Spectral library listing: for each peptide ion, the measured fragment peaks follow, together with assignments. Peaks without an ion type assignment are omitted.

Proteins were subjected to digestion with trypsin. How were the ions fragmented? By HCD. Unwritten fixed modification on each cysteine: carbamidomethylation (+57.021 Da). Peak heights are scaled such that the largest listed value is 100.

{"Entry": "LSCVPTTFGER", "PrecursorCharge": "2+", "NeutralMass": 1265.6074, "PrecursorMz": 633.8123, "peak_list": [[173.128,3.1,"a2"],[175.118,6.9,"y1"],[197.128,3.2,"int(VP)"],[201.123,10.5,"b2"],[232.111,10.2,"int(CV-CO)"],[248.069,2.5,"int(SC)"],[260.106,2.5,"int(CV)"],[343.142,20.1,"b3-H2O"],[361.155,9.8,"b3"],[404.203,2.4,"y7^2+"],[508.254,2.1,"y4"],[609.300,2.4,"y5"],[710.342,2.7,"y6"],[789.392,5.6,"y7-H2O"],[790.379,6.0,"y7-NH3"],[807.399,100.0,"y7"],[1066.495,7.3,"y9"],[1153.533,2.5,"y10"]]}
Estimated probability: 0.99

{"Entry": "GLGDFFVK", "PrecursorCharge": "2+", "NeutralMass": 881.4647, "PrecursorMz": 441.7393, "peak_list": [[143.118,100.0,"a2"],[147.113,14.4,"y1"],[171.113,14.4,"b2"],[219.148,2.5,"int(FV-CO)"],[228.171,1.9,"y2-H2O"],[246.181,21.2,"y2"],[247.145,1.5,"int(FV)"],[263.103,1.6,"int(DF)"],[267.149,5.0,"int(FF-CO)"],[295.144,7.4,"int(FF)"],[320.124,42.3,"int(GDF)"],[393.252,9.7,"y3"],[410.172,1.4,"int(DFF)"],[467.192,18.4,"int(GDFF)"],[540.315,21.7,"y4"],[655.348,4.8,"y5"],[712.365,62.0,"y6"]]}
Estimated probability: 0.99

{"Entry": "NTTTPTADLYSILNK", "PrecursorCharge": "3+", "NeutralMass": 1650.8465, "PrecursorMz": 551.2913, "peak_list": [[147.113,35.0,"y1"],[188.103,26.1,"a2"],[216.098,45.9,"b2"],[244.130,18.4,"y2-NH3"],[261.156,79.6,"y2"],[314.207,21.3,"int(SIL)"],[346.176,30.9,"int(LYS-H2O)"],[357.214,18.1,"y3-NH3"],[364.190,8.7,"int(LYS)"],[374.240,60.8,"y3"],[385.171,83.5,"int(PTAD)"],[400.182,52.2,"b4-H2O"],[487.325,22.5,"y4"],[574.357,100.0,"y5"],[719.413,8.3,"y6-H2O"],[737.419,86.4,"y6"],[850.506,9.1,"y7"]]}
Estimated probability: 0.99